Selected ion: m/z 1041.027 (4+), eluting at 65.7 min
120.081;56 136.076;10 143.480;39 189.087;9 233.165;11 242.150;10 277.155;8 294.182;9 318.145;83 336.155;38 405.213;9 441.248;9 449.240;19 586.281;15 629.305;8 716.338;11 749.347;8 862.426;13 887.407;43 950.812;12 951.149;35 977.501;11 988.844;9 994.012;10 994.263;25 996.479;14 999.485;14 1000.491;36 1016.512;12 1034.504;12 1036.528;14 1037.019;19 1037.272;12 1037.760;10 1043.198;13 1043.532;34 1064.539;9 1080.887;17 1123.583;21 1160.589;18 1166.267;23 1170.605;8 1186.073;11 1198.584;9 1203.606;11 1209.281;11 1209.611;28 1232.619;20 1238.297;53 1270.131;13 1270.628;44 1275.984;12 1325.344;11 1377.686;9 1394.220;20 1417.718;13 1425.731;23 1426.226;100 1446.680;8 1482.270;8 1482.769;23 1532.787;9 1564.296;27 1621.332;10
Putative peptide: STFLSEQQLYLPTLGIENKPHVAFEM[Oxidation]GLLGNSGMFFK as its M+1 isotope (low, 45%); or STFLSEQQLYLPTLGIEN[Deamidated]KPHVAFEM[Oxidation]GLLGNSGMFFK (very low, 35%)
Peaks accounted for for the first candidate:
immonium F 120.08
immonium Y 136.08
b2 189.09
y2-17 277.16
y2 294.18
b3-18 318.15
b3 336.16
internal QLY 405.21
y3 441.25
b4 449.24
y5 629.31
y6 716.34
y8 887.41
y26^3+ 950.81
y26^3+ 13C 951.15
y18^2+ 999.49
y9 1000.49
b27^3+ 1016.51
b9 1034.50
prec-17^4+ 1036.53
y11 1170.61
y22-18^2+ 1232.62
y23^2+ 1270.13
y23^2+ 13C 1270.63
y26^2+ 1425.73
y26^2+ 13C 1426.23
y13 1446.68
y27^2+ 1482.27
y27^2+ 13C 1482.77

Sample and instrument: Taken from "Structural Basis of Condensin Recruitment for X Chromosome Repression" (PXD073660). In terms of species, the sample is from Caenorhabditis elegans. The digest was prepared with trypsin. Instrument: Orbitrap Ascend.